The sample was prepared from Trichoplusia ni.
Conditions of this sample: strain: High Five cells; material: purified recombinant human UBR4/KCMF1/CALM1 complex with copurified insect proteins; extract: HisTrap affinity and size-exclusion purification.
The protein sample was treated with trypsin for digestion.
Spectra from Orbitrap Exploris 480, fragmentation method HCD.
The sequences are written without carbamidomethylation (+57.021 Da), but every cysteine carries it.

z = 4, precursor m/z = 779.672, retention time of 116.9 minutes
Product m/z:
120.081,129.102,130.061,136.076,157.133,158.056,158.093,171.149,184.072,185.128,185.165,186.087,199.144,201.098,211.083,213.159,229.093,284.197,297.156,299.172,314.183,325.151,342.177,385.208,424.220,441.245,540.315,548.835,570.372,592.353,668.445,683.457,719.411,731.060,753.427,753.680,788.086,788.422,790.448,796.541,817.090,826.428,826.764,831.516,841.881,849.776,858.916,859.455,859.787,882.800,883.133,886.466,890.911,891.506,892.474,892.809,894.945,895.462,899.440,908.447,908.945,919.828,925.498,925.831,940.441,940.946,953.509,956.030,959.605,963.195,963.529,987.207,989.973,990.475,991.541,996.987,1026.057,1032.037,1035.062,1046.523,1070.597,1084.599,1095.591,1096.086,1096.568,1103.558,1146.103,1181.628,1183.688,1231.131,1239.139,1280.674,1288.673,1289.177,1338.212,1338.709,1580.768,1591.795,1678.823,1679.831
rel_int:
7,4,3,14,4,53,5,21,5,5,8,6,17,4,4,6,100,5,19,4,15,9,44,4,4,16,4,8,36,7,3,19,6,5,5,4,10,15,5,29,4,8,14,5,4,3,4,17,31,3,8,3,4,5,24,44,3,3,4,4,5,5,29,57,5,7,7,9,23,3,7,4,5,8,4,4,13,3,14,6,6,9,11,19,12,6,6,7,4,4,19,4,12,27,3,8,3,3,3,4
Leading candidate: [Carbamyl]-NAIVVVDATPFRQWYESHYLLPLGRK - moderate
Marked peaks: {"immonium F": 120.081, "y1-H2O": 129.102, "a1": 130.061, "immonium Y": 136.076, "internal-AI-CO": 157.133, "b1": 158.056, "internal-VV-CO": 171.149, "internal-AI": 185.128, "internal-IV-CO": 185.165, "internal-VV": 199.144, "a2": 201.098, "b2-H2O": 211.083, "internal-IV": 213.159, "b2": 229.093, "internal-AIV": 284.197, "a3": 314.183, "b3-NH3": 325.151, "b3": 342.177, "internal-VVDA": 385.208, "b4-NH3": 424.220, "b4": 441.245, "b5": 540.315, "y9++": 548.835, "y5": 570.372, "y10++": 592.353, "y6": 683.457, "y19+++": 788.086, "y19+++ isotope": 788.422, "y7": 796.541, "y20+++": 826.428, "y20+++ isotope": 826.764, "y21+++": 859.455, "y21+++ isotope": 859.787, "y14-H2O++": 886.466, "y22+++": 892.474, "y22+++ isotope": 892.809, "y23+++": 925.498, "y23+++ isotope": 925.831, "y8": 959.605, "y24+++": 963.195, "y24+++ isotope": 963.529, "y17++": 1095.591, "y17++ isotope": 1096.086, "y18++": 1146.103, "y19++": 1181.628, "y10": 1183.688, "y20++": 1239.139, "y21++": 1288.673, "y21++ isotope": 1289.177, "y22++": 1338.212, "y22++ isotope": 1338.709}